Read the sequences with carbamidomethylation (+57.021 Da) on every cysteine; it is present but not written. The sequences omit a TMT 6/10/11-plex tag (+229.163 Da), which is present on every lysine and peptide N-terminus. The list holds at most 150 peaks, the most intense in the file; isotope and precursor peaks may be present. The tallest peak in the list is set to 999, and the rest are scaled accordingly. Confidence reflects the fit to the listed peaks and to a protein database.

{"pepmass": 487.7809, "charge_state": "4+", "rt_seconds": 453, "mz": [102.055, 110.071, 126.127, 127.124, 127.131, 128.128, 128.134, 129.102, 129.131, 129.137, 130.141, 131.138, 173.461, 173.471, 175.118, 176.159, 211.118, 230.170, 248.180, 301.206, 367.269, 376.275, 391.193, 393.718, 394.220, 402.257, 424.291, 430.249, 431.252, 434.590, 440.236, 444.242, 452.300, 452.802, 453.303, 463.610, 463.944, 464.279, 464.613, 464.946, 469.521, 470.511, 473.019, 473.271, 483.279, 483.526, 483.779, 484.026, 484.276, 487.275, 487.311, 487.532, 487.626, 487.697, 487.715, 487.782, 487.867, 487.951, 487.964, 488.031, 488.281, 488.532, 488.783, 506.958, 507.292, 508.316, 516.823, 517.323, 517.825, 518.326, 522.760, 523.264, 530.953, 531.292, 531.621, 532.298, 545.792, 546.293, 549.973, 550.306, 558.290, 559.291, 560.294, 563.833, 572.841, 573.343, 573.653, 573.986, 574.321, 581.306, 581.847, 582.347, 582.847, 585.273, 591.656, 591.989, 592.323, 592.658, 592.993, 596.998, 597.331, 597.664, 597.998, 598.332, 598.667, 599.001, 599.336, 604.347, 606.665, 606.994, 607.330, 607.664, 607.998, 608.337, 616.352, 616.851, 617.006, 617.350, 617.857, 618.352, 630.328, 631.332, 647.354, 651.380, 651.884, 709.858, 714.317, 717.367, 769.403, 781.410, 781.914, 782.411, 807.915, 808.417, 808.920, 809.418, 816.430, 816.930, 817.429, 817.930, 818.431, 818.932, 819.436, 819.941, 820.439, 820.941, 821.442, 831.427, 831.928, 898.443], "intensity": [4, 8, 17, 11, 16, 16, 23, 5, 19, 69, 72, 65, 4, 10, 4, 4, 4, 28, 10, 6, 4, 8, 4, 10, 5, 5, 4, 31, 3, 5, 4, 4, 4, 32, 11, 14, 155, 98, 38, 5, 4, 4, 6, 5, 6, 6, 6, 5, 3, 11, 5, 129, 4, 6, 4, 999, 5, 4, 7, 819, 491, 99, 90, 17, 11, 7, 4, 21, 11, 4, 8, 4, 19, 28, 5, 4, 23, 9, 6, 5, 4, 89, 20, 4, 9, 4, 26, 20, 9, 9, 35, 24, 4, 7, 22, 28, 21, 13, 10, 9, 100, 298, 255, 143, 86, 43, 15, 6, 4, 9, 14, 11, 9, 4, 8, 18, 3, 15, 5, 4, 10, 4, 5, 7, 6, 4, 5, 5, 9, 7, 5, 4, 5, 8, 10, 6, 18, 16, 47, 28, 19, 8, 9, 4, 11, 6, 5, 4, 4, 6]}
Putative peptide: AEEAREEGNKK - high, 99%
Modifications: only the fixed ones
Chemical formula: C74[13C]12H145N20[15N]3O27
Explained intensity: 39%
Cleavages seen: 10 of 10
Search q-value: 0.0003
Marked peaks: Imm-E 102.055 | reporter ion 126.127 | reporter ion 127.124 | reporter ion 127.131 | reporter ion 128.128 | reporter ion 128.134 | reporter ion 129.131 | reporter ion 129.137 | reporter ion 130.141 | reporter ion 131.138 | tag ion 230.170 | b1 301.206 | y2++ 367.269 | y1 376.275 | b5++ 393.718 | b5++ isotope 394.220 | a2 402.257 | y3++ 424.291 | b2 430.249 | b2 isotope 431.252 | y4++ 452.802 | y4++ isotope 453.303 | y8+++ 463.944 | y8+++ isotope 464.279 | y8+++ 2nd isotope 464.613 | y8+++ 3rd isotope 464.946 | parent-H2O++++ 483.279 | parent-NH3++++ 483.526 | parent-NH3++++ isotope 483.779 | parent-NH3++++ 2nd isotope 484.026 | parent-NH3++++ 3rd isotope 484.276 | parent++++ 487.782 | y9+++ 506.958 | y9+++ isotope 507.292 | y5-H2O++ 508.316 | y5++ 517.323 | y5++ isotope 517.825 | y5++ 2nd isotope 518.326 | b7++ 522.760 | b7++ isotope 523.264 | a3 531.292 | a3 isotope 532.298 | y10+++ 549.973 | y10+++ isotope 550.306 | b3 559.291 | b3 isotope 560.294 | y6-H2O++ 572.841 | y6-H2O++ isotope 573.343 | y6++ 581.847 | y6++ isotope 582.347 | y6++ 2nd isotope 582.847 | b4 630.328 | b4 isotope 631.332 | y7-NH3++ 651.380 | y7-NH3++ isotope 651.884 | b5-NH3 769.403 | b6-NH3 898.443

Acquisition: The sample material stems from Thermochaetoides thermophila. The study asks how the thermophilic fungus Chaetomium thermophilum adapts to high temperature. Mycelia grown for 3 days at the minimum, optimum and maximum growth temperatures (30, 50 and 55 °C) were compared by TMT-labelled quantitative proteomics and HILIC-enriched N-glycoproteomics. Recorded for this sample: strain: CGMCC 3.17990; material: mycelium; medium: CCM medium; time: 3 days growth; temperature: 30, 50 and 55 °C mixed in one TMT set; fraction: 6. Protein digestion was performed with trypsin. Instrument: Q Exactive Plus, HCD.